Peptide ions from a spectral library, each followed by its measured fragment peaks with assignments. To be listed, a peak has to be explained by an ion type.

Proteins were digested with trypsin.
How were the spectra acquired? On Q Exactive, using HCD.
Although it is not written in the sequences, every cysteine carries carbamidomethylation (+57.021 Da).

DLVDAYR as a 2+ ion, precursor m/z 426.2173
623.315; 27 "y5"
524.247; 27 "y4"
409.218; 10 "y3"
338.182; 2 "y2"
235.108; 4 "int(AY)"
229.118; 20 "b2"
207.113; 3 "int(AY-CO)"
201.124; 65 "a2"
175.119; 18 "y1"
136.076; 8 "imm Y"
88.040; 3 "a1"
86.097; 100 "imm L/I"
72.082; 22 "imm V"
Assignment confidence: 95%

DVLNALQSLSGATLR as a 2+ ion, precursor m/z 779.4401
1230.682; 31 "y12"
1116.638; 33 "y11"
1045.601; 64 "y10"
932.517; 100 "y9"
915.494; 13 "y9-NH3"
914.509; 8 "y9-H2O"
804.458; 77 "y8"
717.427; 30 "y7"
626.353; 12 "b6"
609.329; 9 "b6-NH3"
604.342; 51 "y6"
517.310; 27 "y5"
513.267; 56 "b5"
496.241; 15 "b5-NH3"
485.273; 6 "a5"
460.289; 6 "y4"
442.230; 14 "b4"
389.252; 15 "y3"
328.187; 18 "b3"
299.172; 27 "int(LNA)"
288.203; 8 "y2"
242.150; 6 "int(LQ)"
228.134; 22 "int(LN)"
215.103; 52 "b2"
201.124; 6 "int(SL)"
200.140; 6 "int(LN-CO)"
187.108; 37 "a2"
186.087; 11 "int(NA)"
175.119; 20 "y1"
Assignment confidence: 90%

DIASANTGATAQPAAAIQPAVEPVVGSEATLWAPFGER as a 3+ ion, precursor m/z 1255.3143
2112.089; 41 "y20"
1844.917; 27 "y17"
1715.879; 74 "y16"
1652.820; 24 "b18"
1524.765; 19 "b17"
1519.759; 18 "y14"
1420.688; 57 "y13"
1411.684; 17 "b16"
1363.661; 15 "y12"
1340.643; 14 "b15"
1147.593; 23 "y10"
1111.567; 15 "y21-H2O(2+)"
1101.521; 44 "b12"
1083.509; 23 "b12-H2O"
1076.564; 24 "y9"
1056.544; 28 "y20(2+)"
975.506; 24 "y8"
973.462; 16 "b11"
955.446; 15 "b11-H2O"
902.424; 21 "b10"
884.413; 13 "b10-H2O"
862.422; 74 "y7"
858.445; 19 "y16(2+)"
784.350; 14 "b9-NH3"
676.342; 94 "y6"
605.305; 100 "y5"
552.316; 26 "int(PAAAIQ)"
397.209; 33 "int(PAVE)"
300.156; 17 "b3"
268.166; 11 "int(PAV)"
Assignment confidence: 90%

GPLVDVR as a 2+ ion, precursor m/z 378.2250
601.367; 26 "y5"
488.283; 23 "y4"
389.214; 12 "y3"
349.714; 8 "y6(2+)"
274.188; 49 "y2"
268.165; 9 "b3"
240.171; 4 "a3"
211.144; 4 "int(PL)"
183.150; 6 "int(PL-CO)"
175.119; 17 "y1"
158.093; 2 "y1-NH3"
155.082; 42 "b2"
127.087; 41 "a2"
88.040; 3 "imm D"
86.097; 100 "imm L/I"
72.082; 12 "imm V"
70.066; 40 "imm P"
Assignment confidence: 98%

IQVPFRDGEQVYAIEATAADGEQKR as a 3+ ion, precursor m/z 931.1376
1616.844; 14 "b14"
1522.748; 18 "y14"
1503.759; 35 "b13"
1432.728; 18 "b12"
1359.687; 34 "y13"
1288.650; 44 "y12"
1269.661; 47 "b11"
1226.102; 30 "y22(2+)"
1175.565; 100 "y11"
1170.590; 23 "b10"
1157.554; 15 "y11-H2O"
1046.523; 91 "y10"
1028.515; 14 "y10-H2O"
975.486; 98 "y9"
925.143; 21 "p-H2O(3+)"
874.439; 77 "y8"
873.449; 18 "b15(2+)"
808.927; 19 "b14(2+)"
803.401; 85 "y7"
761.878; 14 "y14(2+)"
752.384; 86 "b13(2+)"
732.364; 41 "y6"
716.866; 41 "b12(2+)"
644.828; 18 "y12(2+)"
635.334; 69 "b11(2+)"
617.338; 69 "y5"
588.287; 17 "y11(2+)"
585.799; 59 "b10(2+)"
523.766; 19 "y10(2+)"
488.251; 17 "y9(2+)"
341.218; 42 "b3"
242.150; 78 "b2"
Assignment confidence: 99%